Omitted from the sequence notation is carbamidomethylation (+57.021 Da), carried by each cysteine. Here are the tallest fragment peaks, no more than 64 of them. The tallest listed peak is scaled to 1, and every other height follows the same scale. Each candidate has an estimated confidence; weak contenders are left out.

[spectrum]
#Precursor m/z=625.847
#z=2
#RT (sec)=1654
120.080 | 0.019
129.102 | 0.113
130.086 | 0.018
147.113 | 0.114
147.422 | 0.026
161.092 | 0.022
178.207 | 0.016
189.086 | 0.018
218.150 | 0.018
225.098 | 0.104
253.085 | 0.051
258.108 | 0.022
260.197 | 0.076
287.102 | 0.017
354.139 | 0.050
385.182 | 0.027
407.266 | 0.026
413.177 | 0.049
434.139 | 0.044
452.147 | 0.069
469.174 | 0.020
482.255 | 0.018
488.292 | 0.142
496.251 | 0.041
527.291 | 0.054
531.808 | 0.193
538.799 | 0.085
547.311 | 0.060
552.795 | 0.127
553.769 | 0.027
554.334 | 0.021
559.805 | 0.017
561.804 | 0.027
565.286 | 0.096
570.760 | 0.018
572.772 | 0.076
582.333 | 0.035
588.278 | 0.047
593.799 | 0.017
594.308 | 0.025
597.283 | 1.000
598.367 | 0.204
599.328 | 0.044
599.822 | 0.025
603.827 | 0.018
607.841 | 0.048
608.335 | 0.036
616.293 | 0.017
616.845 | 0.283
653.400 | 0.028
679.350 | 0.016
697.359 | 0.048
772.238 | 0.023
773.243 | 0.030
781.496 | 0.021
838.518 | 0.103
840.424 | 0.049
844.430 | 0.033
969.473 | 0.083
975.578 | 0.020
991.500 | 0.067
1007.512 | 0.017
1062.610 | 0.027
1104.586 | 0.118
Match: STSHGKVFFLK, firm, 99%
Modified residues: none; Formula: C59H91N15O15; Backbone bonds with an ion: 10 of 10; Observed mass: 1249.679 Da; Order not fixed by the main ion series: none
Peak annotations: prec-H2O++ (616.85), y9++ (531.81), y8++ (488.29), b10++ (552.80), b10 (1104.59), y1 (147.11), y1-H2O (129.10), y7 (838.52), y2 (260.20), b9 (991.50), b4 (413.18), b7 (697.36), b9++ (496.25), y10++ (582.33), b8 (844.43), y5 (653.40), a4 (385.18), y9 (1062.61), y3 (407.27), b3-H2O (258.11), a2 (161.09), y4 (554.33), y6 (781.50), y8 (975.58), Imm-F (120.08), y1-NH3 (130.09), b2 (189.09), b7-H2O (679.35)

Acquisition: Experimental condition: run type: standard. Fragmented using HCD. These are synthetic peptides, not a digest.